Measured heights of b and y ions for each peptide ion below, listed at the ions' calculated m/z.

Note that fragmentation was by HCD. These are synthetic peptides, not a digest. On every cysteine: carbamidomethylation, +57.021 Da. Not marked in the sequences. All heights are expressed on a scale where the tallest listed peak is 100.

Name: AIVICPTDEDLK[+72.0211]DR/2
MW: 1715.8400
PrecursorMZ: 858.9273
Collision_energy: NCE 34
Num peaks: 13
175.119 27 y1
185.128 59 b2
284.197 55 b3
290.146 4 y2
397.281 7 b4
490.262 5 y3
580.775 10 y9^2
603.346 22 y4
718.373 10 y5
847.416 17 y6
962.443 10 y7
1063.490 12 y8
1160.543 100 y9

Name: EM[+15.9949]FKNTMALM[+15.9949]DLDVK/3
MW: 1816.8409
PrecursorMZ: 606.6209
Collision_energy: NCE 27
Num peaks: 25
147.113 35 y1
246.181 52 y2
277.085 10 b2
361.208 11 y3
368.681 11 y6^2
384.173 6 b6^2
425.223 31 y7^2
449.694 5 b7^2
460.742 11 y8^2
474.292 16 y4
485.212 8 b8^2
526.262 5 y9^2
541.754 3 b9^2
589.319 49 y5
666.292 4 b5
672.785 3 b11^2
697.855 7 y12^2
736.355 100 y6
767.339 11 b6
844.906 3 y14^2
849.439 55 y7
898.380 4 b7
920.476 73 y8
969.417 13 b8
1051.516 4 y9

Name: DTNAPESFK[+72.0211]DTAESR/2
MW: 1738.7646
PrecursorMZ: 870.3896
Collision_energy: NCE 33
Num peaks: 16
175.119 8 y1
217.082 9 b2
262.151 15 y2
331.125 26 b3
391.194 3 y3
402.162 17 b4
462.231 5 y4
563.278 19 y5
669.812 21 y11^2
678.305 16 y6
878.421 15 y7
1025.490 15 y8
1112.522 27 y9
1241.564 11 y10
1338.617 100 y11
1409.654 6 y12

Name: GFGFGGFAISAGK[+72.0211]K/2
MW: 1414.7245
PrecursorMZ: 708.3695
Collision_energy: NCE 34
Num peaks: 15
147.113 48 y1
205.097 70 b2
262.119 84 b3
347.229 26 y2
404.250 44 y3
466.208 6 b5
475.287 30 y4
562.320 95 y5
675.404 50 y6
746.441 63 y7
893.509 25 y8
950.531 39 y9
1007.552 100 y10
1154.620 13 y11
1211.642 31 y12

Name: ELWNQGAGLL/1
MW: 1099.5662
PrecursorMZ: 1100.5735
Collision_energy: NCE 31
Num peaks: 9
243.134 46 b2
543.256 99 b4
558.325 82 y6
671.315 100 b5
672.367 31 y7
728.336 49 b6
799.373 35 b7
856.395 42 b8
858.447 35 y8

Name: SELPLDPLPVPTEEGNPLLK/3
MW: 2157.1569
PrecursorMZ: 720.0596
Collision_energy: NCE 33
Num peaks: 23
147.113 14 y1
187.144 2 y3^2
217.082 73 b2
260.197 15 y2
330.166 18 b3
427.219 10 b4
470.334 30 y4
540.303 13 b5
549.295 72 y10^2
584.377 3 y5
641.398 19 y6
655.330 12 b6
752.383 9 b7
770.441 20 y7
865.467 31 b8
866.480 12 y16^2
899.483 31 y8
1000.531 39 y9
1061.588 5 b10
1097.584 100 y10
1196.652 4 y11
1293.705 32 y12
1503.842 5 y14

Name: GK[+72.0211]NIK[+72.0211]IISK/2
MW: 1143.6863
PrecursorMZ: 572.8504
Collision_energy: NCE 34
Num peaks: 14
147.113 19 y1
234.145 52 y2
258.145 69 b2
347.229 40 y3
372.188 39 b3
456.282 1 b7^2
460.313 32 y4
485.272 12 b4
544.340 2 y8^2
660.429 61 y5
685.388 6 b5
773.513 29 y6
798.472 5 b6
887.556 100 y7

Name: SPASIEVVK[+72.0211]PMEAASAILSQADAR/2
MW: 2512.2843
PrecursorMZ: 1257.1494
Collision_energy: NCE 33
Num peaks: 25
175.119 29 y1
185.092 8 b2
246.156 47 y2
256.129 23 b3
343.161 21 b4
361.183 3 y3
432.220 4 y4
456.245 11 b5
560.279 3 y5
585.288 40 b6
647.311 11 y6
684.356 34 b7
760.395 12 y7
783.425 12 b8
873.479 7 y8
944.516 6 y9
983.541 3 b9
1031.548 10 y10
1102.585 11 y11
1173.622 17 y12
1302.665 6 y13
1433.705 7 y14
1530.758 100 y15
1730.874 25 y16
1929.011 2 y18

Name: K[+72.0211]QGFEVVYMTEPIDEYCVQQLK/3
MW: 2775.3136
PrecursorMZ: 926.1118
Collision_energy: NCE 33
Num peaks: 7
147.113 28 y1
260.197 22 y2
388.255 20 y3
516.314 28 y4
615.382 12 y5
1195.040 9 b19^2
1384.645 100 b11

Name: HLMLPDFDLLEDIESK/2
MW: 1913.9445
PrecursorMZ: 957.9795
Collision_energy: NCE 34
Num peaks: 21
147.113 18 y1
234.145 30 y2
251.150 100 b2
363.187 9 y3
382.191 51 b3
476.271 8 y4
495.275 23 b4
591.298 13 y5
707.354 6 b6
720.341 14 y6
720.347 14 b12^2
833.425 10 y7
854.423 4 b7
946.509 6 y8
969.450 19 b8
1082.534 9 b9
1208.604 4 y10
1420.684 21 y12
1439.688 8 b12
1533.768 4 y13
1664.809 5 y14

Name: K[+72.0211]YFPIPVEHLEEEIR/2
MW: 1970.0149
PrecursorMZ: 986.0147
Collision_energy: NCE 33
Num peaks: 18
175.119 14 y1
288.203 11 y2
364.187 29 b2
417.246 3 y3
511.255 35 b3
546.288 6 y4
608.308 7 b4
625.822 37 y10^2
675.331 6 y5
788.415 8 y6
804.425 7 y13^2
925.474 16 y7
1054.516 10 y8
1153.585 7 y9
1250.638 100 y10
1363.722 5 y11
1460.774 73 y12
1607.843 9 y13

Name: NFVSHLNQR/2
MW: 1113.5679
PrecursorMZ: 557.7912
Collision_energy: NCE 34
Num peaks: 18
175.119 12 y1
262.119 37 b2
303.178 3 y2
334.185 15 y5^2
361.187 15 b3
377.701 19 y6^2
417.220 15 y3
427.236 12 y7^2
448.219 1 b4
500.770 8 y8^2
530.305 28 y4
585.278 1 b5
667.363 28 y5
698.362 1 b6
754.395 100 y6
812.405 1 b7
853.464 55 y7
1000.532 2 y8

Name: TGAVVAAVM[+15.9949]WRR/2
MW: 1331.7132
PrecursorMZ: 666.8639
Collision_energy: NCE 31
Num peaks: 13
159.076 22 b2
175.119 100 y1
230.114 80 b3
329.182 65 b4
428.250 26 b5
499.287 14 b6
502.777 7 y8^2
517.299 8 y3
552.311 17 y9^2
570.325 24 b7
905.477 16 y7
1004.546 16 y8
1158.609 16 b11